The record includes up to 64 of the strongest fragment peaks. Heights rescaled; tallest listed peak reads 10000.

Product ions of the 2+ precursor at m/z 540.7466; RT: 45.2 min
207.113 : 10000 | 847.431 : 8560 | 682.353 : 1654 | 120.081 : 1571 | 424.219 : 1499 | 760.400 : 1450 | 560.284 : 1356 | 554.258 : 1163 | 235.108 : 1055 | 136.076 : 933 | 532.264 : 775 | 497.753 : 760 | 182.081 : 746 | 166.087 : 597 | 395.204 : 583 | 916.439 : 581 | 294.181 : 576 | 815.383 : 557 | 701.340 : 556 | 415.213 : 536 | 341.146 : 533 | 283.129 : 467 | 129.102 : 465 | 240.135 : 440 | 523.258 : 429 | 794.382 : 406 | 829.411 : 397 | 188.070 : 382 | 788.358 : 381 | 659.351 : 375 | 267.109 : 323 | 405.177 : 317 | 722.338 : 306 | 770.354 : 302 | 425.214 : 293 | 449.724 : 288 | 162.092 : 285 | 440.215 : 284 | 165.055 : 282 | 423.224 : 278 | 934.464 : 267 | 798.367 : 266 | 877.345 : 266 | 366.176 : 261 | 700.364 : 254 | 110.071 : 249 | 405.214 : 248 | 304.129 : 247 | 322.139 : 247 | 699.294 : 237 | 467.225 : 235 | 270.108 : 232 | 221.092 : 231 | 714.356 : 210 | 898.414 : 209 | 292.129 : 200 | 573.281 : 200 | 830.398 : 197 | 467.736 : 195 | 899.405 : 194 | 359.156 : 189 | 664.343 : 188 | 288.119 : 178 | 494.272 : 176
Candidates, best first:
1. ASEAPQDVTY 90%
PTMs: none | Elemental formula: C46H69N11O19 | Matched intensity: 9% | Backbone bonds with an ion: 5 of 9 | Precursor neutral mass: 1079.479 Da
Peak annotations: 136.076 -> Y immonium | 182.081 -> y1 | 270.108 -> b3-H2O | 283.129 -> y2 | 288.119 -> b3 | 341.146 -> b4-H2O | 359.156 -> b4 | 699.294 -> b7 | 722.338 -> y6 | 798.367 -> b8 | 899.405 -> b9

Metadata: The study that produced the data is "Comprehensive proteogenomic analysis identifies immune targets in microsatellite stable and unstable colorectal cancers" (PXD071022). The sample was sourced from Homo sapiens. Experimental condition: material: primary tumor tissue (colon); clinical group: colorectal adenocarcinoma; extract: HLA class I peptides (W6/32 immunoprecipitation). The spectra come from peptides that were not subjected to protease digestion. Data acquired on Orbitrap Ascend.